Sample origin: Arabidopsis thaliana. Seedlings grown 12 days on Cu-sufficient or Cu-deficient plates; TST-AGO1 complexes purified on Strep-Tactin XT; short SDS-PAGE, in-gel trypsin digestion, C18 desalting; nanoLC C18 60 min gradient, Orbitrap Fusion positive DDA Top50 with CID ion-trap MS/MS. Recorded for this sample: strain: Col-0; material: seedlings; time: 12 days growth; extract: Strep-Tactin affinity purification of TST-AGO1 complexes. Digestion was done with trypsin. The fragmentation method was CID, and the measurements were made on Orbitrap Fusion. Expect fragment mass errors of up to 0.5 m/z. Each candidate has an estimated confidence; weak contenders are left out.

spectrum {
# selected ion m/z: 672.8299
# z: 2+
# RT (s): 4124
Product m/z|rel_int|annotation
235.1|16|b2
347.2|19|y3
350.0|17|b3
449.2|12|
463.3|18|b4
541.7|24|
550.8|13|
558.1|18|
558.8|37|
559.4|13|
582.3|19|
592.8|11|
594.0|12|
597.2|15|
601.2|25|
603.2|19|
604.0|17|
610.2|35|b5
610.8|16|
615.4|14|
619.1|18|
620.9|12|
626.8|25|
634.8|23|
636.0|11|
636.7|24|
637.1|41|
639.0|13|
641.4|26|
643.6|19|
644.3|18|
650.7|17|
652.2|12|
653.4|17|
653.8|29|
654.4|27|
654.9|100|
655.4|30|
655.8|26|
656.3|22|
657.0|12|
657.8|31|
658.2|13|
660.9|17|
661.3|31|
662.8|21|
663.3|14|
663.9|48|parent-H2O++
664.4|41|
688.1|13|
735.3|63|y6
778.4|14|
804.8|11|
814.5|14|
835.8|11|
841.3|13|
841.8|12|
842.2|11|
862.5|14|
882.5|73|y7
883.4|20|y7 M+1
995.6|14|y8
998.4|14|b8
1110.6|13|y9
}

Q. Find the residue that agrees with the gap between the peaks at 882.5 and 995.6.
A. That is a gap of 113.1, so it matches leucine or isoleucine (L/I) (residue mass 113.1).

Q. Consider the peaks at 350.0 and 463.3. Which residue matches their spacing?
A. The residue matching the gap of 113.3 is leucine or isoleucine (L/I), residue mass 113.1.

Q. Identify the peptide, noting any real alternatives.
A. {"FSDLFDC(+57.02)LSLK": 0.99}

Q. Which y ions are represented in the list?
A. y3, y6, y7, y8 and y9.